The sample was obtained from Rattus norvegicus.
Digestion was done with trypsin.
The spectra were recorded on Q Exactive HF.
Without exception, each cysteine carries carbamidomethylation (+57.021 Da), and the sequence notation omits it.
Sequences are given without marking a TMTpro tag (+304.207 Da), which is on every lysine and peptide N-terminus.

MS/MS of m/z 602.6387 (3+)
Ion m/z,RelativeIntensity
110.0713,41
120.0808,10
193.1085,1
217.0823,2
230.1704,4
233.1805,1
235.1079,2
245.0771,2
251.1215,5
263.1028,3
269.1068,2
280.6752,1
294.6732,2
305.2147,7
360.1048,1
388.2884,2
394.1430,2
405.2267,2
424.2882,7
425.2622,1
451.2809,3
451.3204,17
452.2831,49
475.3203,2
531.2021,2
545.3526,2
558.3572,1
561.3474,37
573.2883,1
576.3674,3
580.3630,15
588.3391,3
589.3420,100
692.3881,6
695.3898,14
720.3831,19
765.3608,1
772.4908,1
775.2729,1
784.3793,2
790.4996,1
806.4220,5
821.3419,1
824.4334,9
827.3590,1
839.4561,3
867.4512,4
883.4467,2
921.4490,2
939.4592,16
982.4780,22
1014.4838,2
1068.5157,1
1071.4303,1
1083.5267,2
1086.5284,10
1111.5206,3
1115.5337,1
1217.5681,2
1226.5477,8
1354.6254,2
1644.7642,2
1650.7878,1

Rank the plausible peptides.
  FHMFDEDEK: 0.99

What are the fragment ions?
110.0713	H immonium
120.0808	F immonium
217.0823	int(DE-CO)
235.1079	int(FD-CO)
245.0771	int(DE)
263.1028	int(FD)
269.1068	int(HM)
305.2147	cleaved tag
360.1048	int(DED)
394.1430	int(MFD)
424.2882	a1
451.3204	y1
452.2831	b1
531.2021	int(HMFD)
561.3474	a2
580.3630	y2
589.3420	b2
692.3881	a3
695.3898	y3
720.3831	b3
806.4220	y4-H2O
824.4334	y4
839.4561	a4
867.4512	b4
921.4490	y5-H2O
939.4592	y5
982.4780	b5
1068.5157	y6-H2O
1083.5267	a6
1086.5284	y6
1111.5206	b6
1217.5681	y7
1226.5477	b7
1354.6254	y8

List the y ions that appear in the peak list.
y1, y2, y3, y4, y5, y6, y7 and y8.

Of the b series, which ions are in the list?
b1, b2, b3, b4, b5, b6 and b7.

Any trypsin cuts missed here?
Zero missed sites.